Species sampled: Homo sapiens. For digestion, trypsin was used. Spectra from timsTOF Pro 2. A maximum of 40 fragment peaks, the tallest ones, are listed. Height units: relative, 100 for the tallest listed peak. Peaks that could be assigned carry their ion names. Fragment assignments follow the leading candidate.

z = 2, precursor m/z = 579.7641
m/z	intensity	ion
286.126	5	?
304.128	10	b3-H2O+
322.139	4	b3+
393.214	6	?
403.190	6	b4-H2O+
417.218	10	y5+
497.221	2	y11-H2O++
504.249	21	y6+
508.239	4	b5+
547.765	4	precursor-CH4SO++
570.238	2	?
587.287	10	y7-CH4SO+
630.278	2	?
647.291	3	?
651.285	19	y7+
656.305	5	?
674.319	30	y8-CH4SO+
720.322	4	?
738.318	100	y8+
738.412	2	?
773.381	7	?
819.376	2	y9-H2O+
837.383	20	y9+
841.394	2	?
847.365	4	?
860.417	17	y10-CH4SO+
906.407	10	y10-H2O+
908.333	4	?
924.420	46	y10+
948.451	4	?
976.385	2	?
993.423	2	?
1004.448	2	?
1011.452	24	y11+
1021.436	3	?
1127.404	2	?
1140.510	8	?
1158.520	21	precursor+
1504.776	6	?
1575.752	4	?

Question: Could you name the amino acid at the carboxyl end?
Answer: The residue is arginine (R).

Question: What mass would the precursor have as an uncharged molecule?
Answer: 1157.514 Da, where the mass equals 2 times (m/z − 1.00728).

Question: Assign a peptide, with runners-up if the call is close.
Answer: FSSVSM(ox)SGGAGR 99%

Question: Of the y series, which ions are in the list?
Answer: y5, y6, y7, y8, y9, y10 and y11.

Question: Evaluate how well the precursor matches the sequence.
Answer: The mass error is +0.1 ppm, as the calculated m/z is 579.7640.

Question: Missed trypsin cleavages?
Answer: None present.

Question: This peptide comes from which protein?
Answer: Keratin, type II cytoskeletal 4 (KRT4, P19013), residues 30 to 41.